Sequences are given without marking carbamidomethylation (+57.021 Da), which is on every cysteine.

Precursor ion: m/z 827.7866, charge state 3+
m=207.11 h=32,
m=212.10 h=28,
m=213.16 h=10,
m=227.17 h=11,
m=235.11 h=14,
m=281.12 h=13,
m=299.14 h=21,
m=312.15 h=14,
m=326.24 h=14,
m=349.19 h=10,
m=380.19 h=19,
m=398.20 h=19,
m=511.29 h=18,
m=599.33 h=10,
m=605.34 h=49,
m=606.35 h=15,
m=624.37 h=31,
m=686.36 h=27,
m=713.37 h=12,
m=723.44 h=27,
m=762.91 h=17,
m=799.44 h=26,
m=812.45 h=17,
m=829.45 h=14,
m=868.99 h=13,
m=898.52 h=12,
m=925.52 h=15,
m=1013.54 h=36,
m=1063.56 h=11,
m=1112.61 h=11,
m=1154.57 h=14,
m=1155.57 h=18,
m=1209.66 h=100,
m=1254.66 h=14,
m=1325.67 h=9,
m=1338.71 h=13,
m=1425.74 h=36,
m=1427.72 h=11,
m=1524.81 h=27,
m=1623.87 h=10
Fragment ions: y3 +AMK = 349.19, y5 +HL = 599.33, y6 +S = 686.36, y7 +L = 799.44, y8 +V = 898.52, y9 +D = 1013.54, y10 +V = 1112.61, y11 +P = 1209.66, y11^2 = 605.34, y12 +E = 1338.71, y13 +S = 1425.74, y13^2 = 713.37, y14 +V = 1524.81, y14^2 = 762.91, y15 +V = 1623.87, y15^2 = 812.45, y16^2 +L = 868.99, y17^2 +L = 925.52, b2 +YA = 235.11, b12-H2O = 1254.66, a2 = 207.11, int PN = 212.10, int VL = 213.16, int LL = 227.17, int PNS-H2O = 281.12, int PNS = 299.14, int PVD = 312.15, int VLL = 326.24, int PNSV = 398.20, int PNSVL = 511.29, int PNSVLL = 624.37
Peptide matches:
1. YAPNSVLLVVSEPVDVLSHLAMK	99%
Mods: none
Calculated mass: 2480.3349 Da
Mass error: +1.2 ppm
Bond coverage: 15 of 22
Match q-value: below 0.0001
Precursor neutral mass: 2480.338 Da
Order not fixed by the main ion series: Y1-A2, P3-V6, H19-L20, A21-K23

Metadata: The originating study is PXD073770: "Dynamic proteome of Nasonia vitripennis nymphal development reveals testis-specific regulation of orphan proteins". The sample derives from Nasonia vitripennis. The sample was digested using trypsin. Note that the instrument was Q Exactive HF.